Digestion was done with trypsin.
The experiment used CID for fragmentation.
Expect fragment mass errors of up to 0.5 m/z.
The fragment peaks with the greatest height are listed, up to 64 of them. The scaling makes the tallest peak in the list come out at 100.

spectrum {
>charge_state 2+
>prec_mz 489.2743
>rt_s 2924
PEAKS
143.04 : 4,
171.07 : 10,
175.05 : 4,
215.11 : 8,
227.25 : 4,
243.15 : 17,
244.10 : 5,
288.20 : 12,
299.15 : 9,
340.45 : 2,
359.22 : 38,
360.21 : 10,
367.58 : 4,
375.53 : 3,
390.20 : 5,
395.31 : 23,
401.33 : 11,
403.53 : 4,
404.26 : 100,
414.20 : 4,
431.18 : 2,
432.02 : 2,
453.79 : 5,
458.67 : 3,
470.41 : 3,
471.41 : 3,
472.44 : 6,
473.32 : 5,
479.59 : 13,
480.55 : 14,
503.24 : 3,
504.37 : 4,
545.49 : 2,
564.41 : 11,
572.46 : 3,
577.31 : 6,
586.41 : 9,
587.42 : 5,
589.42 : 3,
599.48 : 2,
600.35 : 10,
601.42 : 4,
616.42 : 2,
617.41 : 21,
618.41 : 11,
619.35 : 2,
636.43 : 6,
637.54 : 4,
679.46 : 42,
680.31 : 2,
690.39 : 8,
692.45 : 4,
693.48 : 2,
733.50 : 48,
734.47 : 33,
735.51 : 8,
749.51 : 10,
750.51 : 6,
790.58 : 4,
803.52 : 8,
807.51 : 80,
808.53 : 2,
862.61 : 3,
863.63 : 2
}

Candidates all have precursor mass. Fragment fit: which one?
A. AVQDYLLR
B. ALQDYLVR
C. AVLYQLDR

AVQDYLLR, candidate A. Matched b and y ions stand at 15 for A, 3 for B and 7 for C.

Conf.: 99%
Marked peaks:
171.07  b2
175.05  y1
288.20  y2
299.15  b3
395.31  y6-18^2
401.33  y3
404.26  y6^2
414.20  b4
453.79  y7^2
480.55  precursor-18^2
564.41  y4
577.31  b5
679.46  y5
680.31  y5 iso1
690.39  b6
803.52  b7
807.51  y6
808.53  y6 iso1